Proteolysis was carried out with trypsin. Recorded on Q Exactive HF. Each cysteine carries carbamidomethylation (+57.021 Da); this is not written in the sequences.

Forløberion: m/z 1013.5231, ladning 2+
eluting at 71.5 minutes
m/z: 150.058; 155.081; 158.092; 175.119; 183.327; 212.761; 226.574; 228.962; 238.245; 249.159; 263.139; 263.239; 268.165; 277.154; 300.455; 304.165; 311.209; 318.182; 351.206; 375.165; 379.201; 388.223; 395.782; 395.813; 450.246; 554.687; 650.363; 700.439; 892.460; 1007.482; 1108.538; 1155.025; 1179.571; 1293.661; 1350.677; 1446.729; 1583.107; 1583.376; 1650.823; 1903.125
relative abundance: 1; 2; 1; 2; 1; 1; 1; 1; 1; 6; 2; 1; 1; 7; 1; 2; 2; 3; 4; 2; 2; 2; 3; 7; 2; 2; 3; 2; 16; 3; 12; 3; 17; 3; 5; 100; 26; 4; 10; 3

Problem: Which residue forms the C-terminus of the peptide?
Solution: R, arginine.

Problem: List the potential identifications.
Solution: LYVGFPGLATDNQTVFQR - 0.99

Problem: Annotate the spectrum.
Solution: 1446.729 (y13+), 1179.571 (y10+), 892.460 (y7+), 1108.538 (y9+), 1650.823 (y15+), 277.154 (b2+), 249.159 (a2+), 1007.482 (y8+), 650.363 (y5+), 175.119 (y1+), 155.081 (int. PG), 263.139 (int. YV), 304.165 (int. VGF), 450.246 (y3+), 268.165 (int. PGL), 158.092 (y1-NH3+)